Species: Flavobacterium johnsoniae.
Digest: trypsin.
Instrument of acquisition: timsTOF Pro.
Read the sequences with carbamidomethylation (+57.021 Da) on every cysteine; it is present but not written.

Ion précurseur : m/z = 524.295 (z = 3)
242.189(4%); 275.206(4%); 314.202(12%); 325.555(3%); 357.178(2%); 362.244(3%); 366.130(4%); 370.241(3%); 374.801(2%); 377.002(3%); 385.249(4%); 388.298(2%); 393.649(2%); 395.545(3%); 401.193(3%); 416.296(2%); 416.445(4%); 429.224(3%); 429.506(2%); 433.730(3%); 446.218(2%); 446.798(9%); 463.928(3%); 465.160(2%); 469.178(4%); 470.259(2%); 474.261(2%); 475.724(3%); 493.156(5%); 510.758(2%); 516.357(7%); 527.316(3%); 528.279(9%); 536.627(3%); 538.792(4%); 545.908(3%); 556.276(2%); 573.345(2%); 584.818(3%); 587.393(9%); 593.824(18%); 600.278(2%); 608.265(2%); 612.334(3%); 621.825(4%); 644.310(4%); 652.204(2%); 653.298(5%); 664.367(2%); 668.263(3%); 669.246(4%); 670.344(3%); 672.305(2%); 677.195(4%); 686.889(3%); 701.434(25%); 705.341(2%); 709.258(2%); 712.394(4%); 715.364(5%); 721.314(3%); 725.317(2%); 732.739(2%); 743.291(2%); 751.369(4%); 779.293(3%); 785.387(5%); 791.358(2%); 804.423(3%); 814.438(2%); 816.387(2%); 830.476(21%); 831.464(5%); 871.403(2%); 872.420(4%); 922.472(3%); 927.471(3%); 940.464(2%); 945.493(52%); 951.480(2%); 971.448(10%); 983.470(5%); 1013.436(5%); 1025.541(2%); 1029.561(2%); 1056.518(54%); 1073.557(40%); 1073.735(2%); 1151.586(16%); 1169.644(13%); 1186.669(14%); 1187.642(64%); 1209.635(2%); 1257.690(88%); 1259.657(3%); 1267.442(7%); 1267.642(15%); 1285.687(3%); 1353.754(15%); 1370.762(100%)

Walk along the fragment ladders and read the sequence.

Precursor at m/z 524.295 and 3+, hence neutral mass 1569.863 Da.

The y ladder begins at 19.018 (water plus a proton) and is read from the C-terminus:
y2 275.206: +256.188 = a mass that would fit K + K
y3 388.298: +113.092 = L/I
y4 516.357: +128.059 = Q
y5 587.393: +71.036 = A
y6 701.434: +114.041 = N
y7 830.476: +129.042 = E
y8 945.493: +115.017 = D
y9 1073.557: +128.064 = Q
y11 1257.690: +184.133 = a gap that may be A + L/I (this step gives no order)
y12 1370.762: +113.072 = L/I
Whole peptide (MH+) minus the last y ion: 200.11 = a gap that may be L/I + S, or T + V (this step gives no order)

b-ion series, N-terminus onward, starting at 1.007 (a proton):
b? 314.202: +313.195 = an open gap
b? 385.249: +71.047 = A

b 385.249 plus y 1073.557 differs from the neutral mass plus two protons by 113.07 = L/I

So far the sequence reads <gap 200.11>LALQDENAQL<gap 256.188>, with masses in place of the unread parts. Read L as L or I.

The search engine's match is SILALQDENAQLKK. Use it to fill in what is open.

- SI: calculated 200.116, observed 200.11
- KK: calculated 256.190, observed 256.188
Peptide mass: 1569.873 Da (calculated).

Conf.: 0.99
What each peak is:
- 242.189: internal LK
- 275.206: y2
- 314.202: b3
- 357.178: internal LQD
- 385.249: b4
- 388.298: y3
- 516.357: y4
- 528.279: y9-18^2
- 584.818: y10-18^2
- 587.393: y5
- 593.824: y10^2
- 701.434: y6
- 830.476: y7
- 927.471: y8-18
- 945.493: y8
- 1056.518: y9-17
- 1073.557: y9
- 1257.690: y11
- 1353.754: y12-17
- 1370.762: y12